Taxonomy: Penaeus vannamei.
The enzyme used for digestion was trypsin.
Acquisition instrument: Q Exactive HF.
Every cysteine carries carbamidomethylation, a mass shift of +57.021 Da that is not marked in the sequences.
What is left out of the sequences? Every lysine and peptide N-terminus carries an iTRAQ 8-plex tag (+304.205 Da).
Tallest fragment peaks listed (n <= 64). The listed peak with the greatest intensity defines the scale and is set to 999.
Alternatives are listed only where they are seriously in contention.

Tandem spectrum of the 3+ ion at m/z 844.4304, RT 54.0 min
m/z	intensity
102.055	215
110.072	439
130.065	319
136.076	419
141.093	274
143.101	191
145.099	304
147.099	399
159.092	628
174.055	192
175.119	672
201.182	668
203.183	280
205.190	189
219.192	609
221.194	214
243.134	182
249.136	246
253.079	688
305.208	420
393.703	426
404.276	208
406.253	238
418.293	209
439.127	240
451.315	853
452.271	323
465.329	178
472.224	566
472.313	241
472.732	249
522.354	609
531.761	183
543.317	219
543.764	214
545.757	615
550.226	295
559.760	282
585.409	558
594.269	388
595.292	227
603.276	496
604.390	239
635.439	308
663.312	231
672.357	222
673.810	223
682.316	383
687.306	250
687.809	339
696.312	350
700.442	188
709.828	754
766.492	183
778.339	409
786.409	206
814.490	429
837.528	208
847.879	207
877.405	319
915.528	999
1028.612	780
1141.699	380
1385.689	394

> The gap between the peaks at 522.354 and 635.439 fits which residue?
Taking the difference yields 113.085, in agreement with leucine or isoleucine (L/I), residue mass 113.084.

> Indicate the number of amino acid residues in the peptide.
It contains 16 residues.

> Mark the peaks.
y1 +K 451.315 | y2 +A 522.354 | y3 +L 635.439 | b5++ 472.224 | b6++ +F 545.757 | b7++ +V 595.292 | b9++ +ND 709.828 | b11++ +FE 847.879 | y11-NH3++ 786.409 | immonium E 102.055 | immonium H 110.072

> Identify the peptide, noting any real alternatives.
NHEEEFVNDFEAMLAK, probability 99%

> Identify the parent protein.
TFIIS N-terminal domain-containing protein (C7M84_001432, A0A3R7N848), residues 413 to 428.